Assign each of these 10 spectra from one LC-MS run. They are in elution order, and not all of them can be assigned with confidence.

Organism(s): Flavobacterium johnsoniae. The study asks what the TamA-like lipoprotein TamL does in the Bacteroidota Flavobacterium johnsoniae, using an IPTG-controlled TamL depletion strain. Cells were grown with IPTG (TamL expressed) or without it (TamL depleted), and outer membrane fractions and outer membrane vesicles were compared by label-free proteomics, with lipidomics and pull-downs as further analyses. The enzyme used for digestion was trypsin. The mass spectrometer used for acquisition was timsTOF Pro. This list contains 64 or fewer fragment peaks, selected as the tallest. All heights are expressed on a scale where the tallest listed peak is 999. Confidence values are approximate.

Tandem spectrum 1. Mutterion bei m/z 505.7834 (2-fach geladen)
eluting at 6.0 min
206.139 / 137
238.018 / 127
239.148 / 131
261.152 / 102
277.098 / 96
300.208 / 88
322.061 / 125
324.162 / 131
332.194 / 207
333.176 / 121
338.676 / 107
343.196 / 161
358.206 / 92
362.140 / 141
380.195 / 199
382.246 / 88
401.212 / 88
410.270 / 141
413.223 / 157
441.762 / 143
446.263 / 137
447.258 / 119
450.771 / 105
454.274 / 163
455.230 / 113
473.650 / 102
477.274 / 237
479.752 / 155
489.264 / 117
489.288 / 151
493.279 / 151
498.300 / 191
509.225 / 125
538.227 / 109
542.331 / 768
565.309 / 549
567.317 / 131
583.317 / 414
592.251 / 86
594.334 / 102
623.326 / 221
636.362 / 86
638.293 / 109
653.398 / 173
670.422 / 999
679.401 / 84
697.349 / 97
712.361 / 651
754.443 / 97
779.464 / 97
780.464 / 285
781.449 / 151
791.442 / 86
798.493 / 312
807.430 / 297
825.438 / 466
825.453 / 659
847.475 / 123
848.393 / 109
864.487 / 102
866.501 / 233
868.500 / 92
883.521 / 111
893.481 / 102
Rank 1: GKLEHIEGK
Probability: 99%
Alternatives: n/a
Peak assignments: y3 = 333.176 | internal-LEH = 380.195 | y7 2+ = 413.223 | y4 = 446.263 | y8 2+ = 477.274 | internal-LEHI = 493.279 | b5 = 565.309 | y5 = 583.317 | y6 = 712.361 | b7 = 807.430 | y7 = 825.453

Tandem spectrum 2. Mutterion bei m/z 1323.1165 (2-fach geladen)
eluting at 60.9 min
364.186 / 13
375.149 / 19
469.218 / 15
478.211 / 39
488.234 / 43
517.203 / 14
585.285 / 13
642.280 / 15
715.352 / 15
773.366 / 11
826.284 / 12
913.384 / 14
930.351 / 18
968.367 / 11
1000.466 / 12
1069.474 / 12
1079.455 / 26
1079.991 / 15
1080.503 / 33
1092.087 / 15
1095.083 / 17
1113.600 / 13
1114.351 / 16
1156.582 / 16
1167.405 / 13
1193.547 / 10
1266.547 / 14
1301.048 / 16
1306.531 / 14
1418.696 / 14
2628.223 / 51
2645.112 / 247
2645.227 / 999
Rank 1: TSADIPQTGITADYGQINSAYN[Deamidated]DTK
Probability: 70%
Alternatives: n/a
Peak assignments: b4 = 375.149 | y4 = 478.211 | b5 = 488.234 | b6 = 585.285 | y8 = 913.384 | b12 = 1156.582 | y22 2+ = 1193.547

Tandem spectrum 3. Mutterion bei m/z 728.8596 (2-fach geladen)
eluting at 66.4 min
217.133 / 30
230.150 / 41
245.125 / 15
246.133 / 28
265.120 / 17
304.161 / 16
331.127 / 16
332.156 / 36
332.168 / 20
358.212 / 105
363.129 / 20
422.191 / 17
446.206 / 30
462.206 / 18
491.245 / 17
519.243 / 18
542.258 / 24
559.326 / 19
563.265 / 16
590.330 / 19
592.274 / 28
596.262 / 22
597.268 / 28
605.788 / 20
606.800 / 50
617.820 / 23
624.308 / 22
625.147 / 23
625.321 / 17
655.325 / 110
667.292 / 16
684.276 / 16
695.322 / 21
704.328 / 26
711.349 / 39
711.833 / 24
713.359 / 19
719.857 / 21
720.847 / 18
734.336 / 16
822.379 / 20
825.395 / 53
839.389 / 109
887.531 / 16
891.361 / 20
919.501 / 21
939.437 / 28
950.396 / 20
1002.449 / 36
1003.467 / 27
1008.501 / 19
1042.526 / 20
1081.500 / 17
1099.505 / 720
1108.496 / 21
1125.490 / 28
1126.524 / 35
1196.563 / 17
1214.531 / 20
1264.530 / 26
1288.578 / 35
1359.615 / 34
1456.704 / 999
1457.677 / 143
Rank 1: FPIPYSEFNNTK
Probability: 90%
Alternatives: n/a
From protein: Starch-binding associating with outer membrane (SAMN05444388_101373, A0A1M5GES7)
Peak assignments: a2 = 217.133 | y2-H2O = 230.150 | b2 = 245.125 | b3 = 358.212 | y10 2+ = 606.800 | y11 2+ = 655.325 | prec-H2O 2+ = 719.857 | y7 = 839.389 | y8 = 1002.449 | y9-H2O = 1081.500 | y9 = 1099.505 | prec = 1456.704

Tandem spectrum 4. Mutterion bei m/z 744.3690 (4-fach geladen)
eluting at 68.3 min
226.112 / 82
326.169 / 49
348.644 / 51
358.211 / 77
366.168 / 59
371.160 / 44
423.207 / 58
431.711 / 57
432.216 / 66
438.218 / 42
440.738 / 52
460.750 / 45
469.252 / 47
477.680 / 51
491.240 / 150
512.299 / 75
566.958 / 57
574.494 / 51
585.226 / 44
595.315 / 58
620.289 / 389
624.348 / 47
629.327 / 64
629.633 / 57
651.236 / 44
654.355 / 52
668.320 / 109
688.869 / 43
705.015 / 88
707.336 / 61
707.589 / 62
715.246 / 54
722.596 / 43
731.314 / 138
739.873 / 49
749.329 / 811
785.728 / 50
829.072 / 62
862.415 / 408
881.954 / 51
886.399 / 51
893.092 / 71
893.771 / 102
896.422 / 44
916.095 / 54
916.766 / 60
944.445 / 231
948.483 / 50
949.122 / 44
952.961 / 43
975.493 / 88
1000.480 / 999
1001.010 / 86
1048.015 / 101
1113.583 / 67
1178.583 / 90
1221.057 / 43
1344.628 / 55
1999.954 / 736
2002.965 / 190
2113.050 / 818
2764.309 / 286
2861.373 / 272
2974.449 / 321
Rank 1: LPSPLDKEGIEGIHPDDADLLEEDQTK
Probability: 90%
Alternatives: n/a
From protein: Elongation factor G (fusA, A0A1M5L9A9)
Peak assignments: internal-PLD = 326.169 | y3-H2O = 358.211 | y6-H2O 2+ = 366.168 | y7 2+ = 431.711 | b8 2+ = 440.738 | b9 2+ = 469.252 | y4 = 491.240 | b16 3+ = 566.958 | y5 = 620.289 | b20 3+ = 705.015 | y6-H2O = 731.314 | prec-H2O 4+ = 739.873 | y6 = 749.329 | b22 3+ = 785.728 | y7 = 862.415 | y24 3+ = 893.092 | y8 = 975.493 | b19 2+ = 1000.480 | y19 2+ = 1048.015 | b21 2+ = 1113.583 | b19 = 1999.954 | b20 = 2113.050 | y25 = 2764.309 | y26 = 2861.373 | prec = 2974.449

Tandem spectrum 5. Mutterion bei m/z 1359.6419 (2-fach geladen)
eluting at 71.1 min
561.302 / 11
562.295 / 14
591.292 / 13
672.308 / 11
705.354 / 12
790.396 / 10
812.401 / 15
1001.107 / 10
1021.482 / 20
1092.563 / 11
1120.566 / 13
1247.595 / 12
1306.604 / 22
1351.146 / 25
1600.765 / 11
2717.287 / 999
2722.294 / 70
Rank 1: LYAQQWTEVQYPQETQYDLTGR picked at isotope +1
Probability: 45%
Alternatives: LYAQQWTEVQYPQ[Deamidated]ETQYDLTGR (prob. 5%); LYAQQWTEVQYPQETQ[Deamidated]YDLTGR (prob. 5%)
Peak assignments (first sequence): y5 = 561.302 | b6 = 790.396 | b10 = 1247.595 | prec = 2717.287

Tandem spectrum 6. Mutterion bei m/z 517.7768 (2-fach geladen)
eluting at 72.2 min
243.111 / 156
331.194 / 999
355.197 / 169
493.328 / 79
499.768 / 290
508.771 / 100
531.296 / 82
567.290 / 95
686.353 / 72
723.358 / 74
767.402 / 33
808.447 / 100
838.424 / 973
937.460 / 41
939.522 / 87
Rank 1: PVASTFTPSK
Probability: 80%
Alternatives: n/a
Peak assignments: y3 = 331.194 | b4 = 355.197 | prec-H2O 2+ = 508.771 | b7-H2O = 686.353 | y7 = 767.402 | y8 = 838.424

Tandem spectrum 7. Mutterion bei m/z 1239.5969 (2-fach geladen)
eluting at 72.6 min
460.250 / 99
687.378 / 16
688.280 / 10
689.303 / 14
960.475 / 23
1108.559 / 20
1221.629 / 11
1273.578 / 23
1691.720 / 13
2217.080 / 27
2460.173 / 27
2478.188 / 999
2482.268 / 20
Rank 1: FDPEAGAGTGNLQGIESFNIPSTR
Probability: 60%
Alternatives: n/a
Peak assignments: y4 = 460.250 | y6 = 687.378 | y22 2+ = 1108.559 | prec = 2478.188

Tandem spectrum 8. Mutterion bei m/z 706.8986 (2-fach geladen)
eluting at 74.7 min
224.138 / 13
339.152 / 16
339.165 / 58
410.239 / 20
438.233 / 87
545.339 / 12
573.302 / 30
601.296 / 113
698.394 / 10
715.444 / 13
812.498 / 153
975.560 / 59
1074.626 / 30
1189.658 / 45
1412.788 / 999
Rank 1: unknown

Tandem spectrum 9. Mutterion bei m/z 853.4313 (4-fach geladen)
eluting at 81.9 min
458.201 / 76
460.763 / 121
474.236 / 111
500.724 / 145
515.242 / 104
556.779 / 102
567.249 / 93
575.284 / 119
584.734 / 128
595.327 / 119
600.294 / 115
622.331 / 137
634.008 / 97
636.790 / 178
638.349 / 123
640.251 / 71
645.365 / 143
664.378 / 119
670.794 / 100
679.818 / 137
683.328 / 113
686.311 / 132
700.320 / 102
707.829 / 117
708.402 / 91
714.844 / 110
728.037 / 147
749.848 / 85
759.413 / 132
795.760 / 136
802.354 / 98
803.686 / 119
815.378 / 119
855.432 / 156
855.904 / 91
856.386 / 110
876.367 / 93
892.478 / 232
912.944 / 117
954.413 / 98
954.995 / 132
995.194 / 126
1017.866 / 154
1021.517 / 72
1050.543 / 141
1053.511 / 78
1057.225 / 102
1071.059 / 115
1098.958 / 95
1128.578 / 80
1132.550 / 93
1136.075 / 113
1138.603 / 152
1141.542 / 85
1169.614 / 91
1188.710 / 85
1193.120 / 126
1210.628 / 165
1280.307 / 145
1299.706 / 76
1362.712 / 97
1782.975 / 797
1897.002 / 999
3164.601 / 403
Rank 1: unidentified

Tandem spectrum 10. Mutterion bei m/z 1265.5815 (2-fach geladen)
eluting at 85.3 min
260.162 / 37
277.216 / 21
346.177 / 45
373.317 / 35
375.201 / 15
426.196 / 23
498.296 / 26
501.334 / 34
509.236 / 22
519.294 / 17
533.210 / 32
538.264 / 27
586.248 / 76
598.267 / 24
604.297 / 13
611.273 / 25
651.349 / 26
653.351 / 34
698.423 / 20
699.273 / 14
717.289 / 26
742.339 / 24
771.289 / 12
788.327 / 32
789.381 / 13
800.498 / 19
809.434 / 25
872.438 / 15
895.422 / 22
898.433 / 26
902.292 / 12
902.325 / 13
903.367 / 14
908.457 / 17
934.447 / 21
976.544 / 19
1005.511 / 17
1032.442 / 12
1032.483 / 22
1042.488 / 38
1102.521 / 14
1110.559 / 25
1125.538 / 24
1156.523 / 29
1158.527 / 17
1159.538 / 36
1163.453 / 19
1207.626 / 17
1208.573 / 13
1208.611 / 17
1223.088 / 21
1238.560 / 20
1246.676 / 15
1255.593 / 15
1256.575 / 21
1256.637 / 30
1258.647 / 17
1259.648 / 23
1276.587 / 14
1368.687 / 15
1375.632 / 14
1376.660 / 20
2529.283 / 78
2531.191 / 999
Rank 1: LGDNADMAMIELVDFNELYNGGK picked at isotope +1
Probability: 65%
Alternatives: LGDNADMAMIELVDFN[Deamidated]ELYNGGK (prob. 25%)
The 1 Da shift has two readings: isotope or deamidation.
From protein: Large ribosomal subunit protein bL17 (rplQ, A5FN14)
Peak assignments (first sequence): y4 = 375.201 | y5 = 538.264 | b6 = 586.248 | y6 = 651.349 | b7-H2O = 699.273 | b7 = 717.289 | b8-NH3 = 771.289 | b8 = 788.327 | y16-NH3 2+ = 898.433 | b10 = 1032.442 | y10 = 1156.523 | y11-NH3 = 1238.560 | y11 = 1255.593 | prec-NH3 2+ = 1256.575 | y12 = 1368.687